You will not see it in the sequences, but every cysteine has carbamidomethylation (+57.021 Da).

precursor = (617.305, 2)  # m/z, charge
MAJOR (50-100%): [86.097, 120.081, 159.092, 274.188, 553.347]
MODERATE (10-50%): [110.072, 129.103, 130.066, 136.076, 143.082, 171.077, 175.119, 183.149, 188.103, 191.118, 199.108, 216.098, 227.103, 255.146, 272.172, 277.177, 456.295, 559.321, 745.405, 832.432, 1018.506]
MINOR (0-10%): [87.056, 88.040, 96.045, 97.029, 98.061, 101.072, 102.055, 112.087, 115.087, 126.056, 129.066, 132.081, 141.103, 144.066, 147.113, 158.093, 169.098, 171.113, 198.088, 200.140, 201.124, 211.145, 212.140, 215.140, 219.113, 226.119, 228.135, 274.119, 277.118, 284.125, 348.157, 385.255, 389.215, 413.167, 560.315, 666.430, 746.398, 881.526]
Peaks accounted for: 175.119 -> y(1) +R; 274.188 -> y(2) +V; 389.215 -> y(3) +D; 559.321 -> y(5) +GL; 745.405 -> y(6) +W; 832.432 -> y(7) +S; 1018.506 -> y(8) +W; 216.098 -> b(2) +NT; 158.093 -> y(1)-NH3; 198.088 -> b(2)-H2O; 87.056 -> a(1); 188.103 -> a(2); 171.113 -> int GL; 274.119 -> int WS; 86.097 -> Imm-L/I; 88.040 -> Imm-D; 112.087 -> Imm-R-NH3; 159.092 -> Imm-W
Rank 1: NTWSWGLDVR
How sure: 99%
PTMs: none; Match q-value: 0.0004; Protein match: Mannosylglycerate hydrolase MGH1-like glycoside hydrolase domain-containing protein (NITMOv2_0996, A0A0K2G902); Residues the ladder does not order: N1-T2, G6-L7

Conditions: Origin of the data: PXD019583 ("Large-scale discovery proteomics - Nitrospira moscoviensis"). The specimen is from Nitrospira moscoviensis. Sample details: strain: M-1; genome: NZ_CP011801.1; material: cells; medium: NOB mineral salts medium with nitrite; setting: membrane bioreactor, steady state; extract: membrane protein fraction (DDM solubilised). Digested with trypsin. Instrument of acquisition: Q Exactive.